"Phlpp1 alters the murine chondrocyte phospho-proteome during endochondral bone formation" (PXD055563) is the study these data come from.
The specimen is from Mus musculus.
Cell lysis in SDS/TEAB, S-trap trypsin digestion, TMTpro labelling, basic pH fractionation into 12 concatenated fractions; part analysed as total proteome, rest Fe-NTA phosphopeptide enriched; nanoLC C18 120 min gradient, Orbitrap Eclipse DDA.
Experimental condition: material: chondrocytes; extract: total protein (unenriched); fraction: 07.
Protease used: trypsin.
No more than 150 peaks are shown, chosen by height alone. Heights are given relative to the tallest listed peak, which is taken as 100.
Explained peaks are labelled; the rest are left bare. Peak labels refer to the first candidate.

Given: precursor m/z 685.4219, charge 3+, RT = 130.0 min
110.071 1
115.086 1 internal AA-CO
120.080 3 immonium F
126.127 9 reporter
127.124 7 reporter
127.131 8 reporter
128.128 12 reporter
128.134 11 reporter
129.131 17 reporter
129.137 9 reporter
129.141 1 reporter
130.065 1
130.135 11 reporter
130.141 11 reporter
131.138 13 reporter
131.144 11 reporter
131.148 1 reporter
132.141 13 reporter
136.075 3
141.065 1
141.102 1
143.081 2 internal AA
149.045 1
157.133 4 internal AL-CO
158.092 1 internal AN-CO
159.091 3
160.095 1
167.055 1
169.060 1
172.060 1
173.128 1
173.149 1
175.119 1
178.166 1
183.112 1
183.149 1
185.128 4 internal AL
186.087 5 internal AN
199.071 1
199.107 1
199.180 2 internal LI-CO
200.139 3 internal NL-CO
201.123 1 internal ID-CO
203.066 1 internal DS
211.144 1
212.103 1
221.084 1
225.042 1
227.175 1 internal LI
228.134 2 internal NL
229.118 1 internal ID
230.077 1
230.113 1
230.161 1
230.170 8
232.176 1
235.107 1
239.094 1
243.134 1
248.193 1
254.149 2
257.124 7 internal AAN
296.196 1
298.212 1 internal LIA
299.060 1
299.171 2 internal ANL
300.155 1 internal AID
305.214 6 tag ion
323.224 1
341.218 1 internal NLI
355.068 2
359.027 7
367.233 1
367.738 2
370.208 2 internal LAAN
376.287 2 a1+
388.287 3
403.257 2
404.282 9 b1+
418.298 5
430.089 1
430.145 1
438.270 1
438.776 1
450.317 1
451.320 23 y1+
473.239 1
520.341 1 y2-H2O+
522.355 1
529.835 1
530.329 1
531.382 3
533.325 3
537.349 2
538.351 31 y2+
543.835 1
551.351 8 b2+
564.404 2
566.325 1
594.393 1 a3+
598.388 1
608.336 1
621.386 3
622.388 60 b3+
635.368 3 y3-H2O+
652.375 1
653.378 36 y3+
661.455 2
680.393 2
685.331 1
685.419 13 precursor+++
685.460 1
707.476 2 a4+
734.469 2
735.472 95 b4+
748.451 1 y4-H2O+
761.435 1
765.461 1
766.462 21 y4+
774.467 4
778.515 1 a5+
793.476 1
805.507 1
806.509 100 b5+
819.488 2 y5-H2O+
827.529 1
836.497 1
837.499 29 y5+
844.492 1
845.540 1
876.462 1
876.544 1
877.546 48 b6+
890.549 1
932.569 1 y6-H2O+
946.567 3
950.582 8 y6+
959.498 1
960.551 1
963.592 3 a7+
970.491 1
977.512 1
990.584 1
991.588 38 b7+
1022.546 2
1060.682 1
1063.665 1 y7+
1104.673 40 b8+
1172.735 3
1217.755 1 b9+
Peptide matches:
- (+304.21)-VFALAANLIAIDSK(+304.21) (almost certain)
Mods: a TMTpro tag on the N-terminus and a TMTpro tag on K14
Elemental formula: C83[13C]14H162N18[15N]4O25
Monoisotopic mass: 2053.2433 Da
Share of listed intensity explained: 86%
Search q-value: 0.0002
Protein's organism: Bos taurus
Measured neutral mass: 2053.244 Da
Stretches of unproven order: none